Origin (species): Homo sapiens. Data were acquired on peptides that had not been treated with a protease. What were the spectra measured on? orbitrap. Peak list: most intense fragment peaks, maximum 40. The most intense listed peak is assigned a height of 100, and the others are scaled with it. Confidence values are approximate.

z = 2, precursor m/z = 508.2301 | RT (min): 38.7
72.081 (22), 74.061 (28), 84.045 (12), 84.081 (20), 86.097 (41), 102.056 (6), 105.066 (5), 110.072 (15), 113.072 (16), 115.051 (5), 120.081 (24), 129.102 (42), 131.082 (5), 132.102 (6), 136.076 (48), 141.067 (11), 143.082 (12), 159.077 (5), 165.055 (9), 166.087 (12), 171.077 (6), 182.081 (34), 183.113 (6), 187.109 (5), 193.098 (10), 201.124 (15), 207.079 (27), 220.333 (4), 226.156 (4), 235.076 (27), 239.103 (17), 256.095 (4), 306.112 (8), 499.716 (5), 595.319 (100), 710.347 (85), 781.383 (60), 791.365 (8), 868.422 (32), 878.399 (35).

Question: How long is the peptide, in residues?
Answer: Its length is 9 residues.

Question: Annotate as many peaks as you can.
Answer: 182.081 (y(1) +Y), 239.103 (y(2) +G), 595.319 (y(5) +SRL), 710.347 (y(6) +D), 781.383 (y(7) +A), 868.422 (y(8) +S), 235.076 (b(2) +M[Oxidation]S), 306.112 (b(3) +A), 171.077 (b(2)-CH4SO), 207.079 (a(2)), 499.716 (precursor-NH3(2+)), 131.082 (int(SA-CO)), 141.067 (int(SA-H2O)), 159.077 (int(SA)), 86.097 (imm(L/I)), 136.076 (imm(Y))

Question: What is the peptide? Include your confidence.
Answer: M[Oxidation]SADSRLGY
Estimated probability: 99%
Competing matches: none

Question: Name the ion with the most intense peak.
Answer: The annotation at m/z 595.319 is y(5), which stands for the last 5 residues (SRLGY), charge 1+.

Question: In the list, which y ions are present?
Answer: y1, y2, y5, y6, y7 and y8.

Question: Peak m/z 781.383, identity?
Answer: m/z 781.383 is labelled y(7), which refers to the last 7 residues (ADSRLGY), charge 1+.

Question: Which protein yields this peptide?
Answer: RAB11-binding protein RELCH (RELCH, Q9P260), residues 499 to 507.